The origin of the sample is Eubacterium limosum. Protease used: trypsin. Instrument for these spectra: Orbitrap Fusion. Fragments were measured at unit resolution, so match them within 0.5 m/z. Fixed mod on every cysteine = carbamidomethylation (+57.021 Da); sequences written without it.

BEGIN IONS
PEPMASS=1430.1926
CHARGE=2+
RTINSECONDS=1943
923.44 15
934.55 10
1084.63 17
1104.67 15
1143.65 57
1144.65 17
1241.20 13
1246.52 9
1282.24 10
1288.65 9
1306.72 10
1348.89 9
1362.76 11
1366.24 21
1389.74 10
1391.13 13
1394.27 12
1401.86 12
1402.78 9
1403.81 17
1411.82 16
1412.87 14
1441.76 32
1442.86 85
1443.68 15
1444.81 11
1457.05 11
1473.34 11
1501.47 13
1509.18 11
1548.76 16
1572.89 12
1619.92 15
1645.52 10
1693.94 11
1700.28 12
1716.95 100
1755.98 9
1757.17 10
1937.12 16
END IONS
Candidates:
1. GAHGIEGTEAGYPPFSALGITNVADETGK [probable, 90%]
Molecular formula: C125H191N33O44
Mass error: -0.6 ppm
Bond coverage: 7 of 28
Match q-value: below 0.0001
Neutral mass: 2858.371 Da
Order not shown by the fragments: H3-A10, G11-Y12, P14-L18, G19-I20, T21-K29
Fragment ions: b10+ 923.44, y9+ 934.55, y11+ 1104.67, b12+ 1143.65, b12+ M+1 1144.65, y27++ 1366.24, y28++ 1401.86, y16+ 1619.92, y17+ 1716.95, b18+ 1755.98, b18+ M+1 1757.17, y19+ 1937.12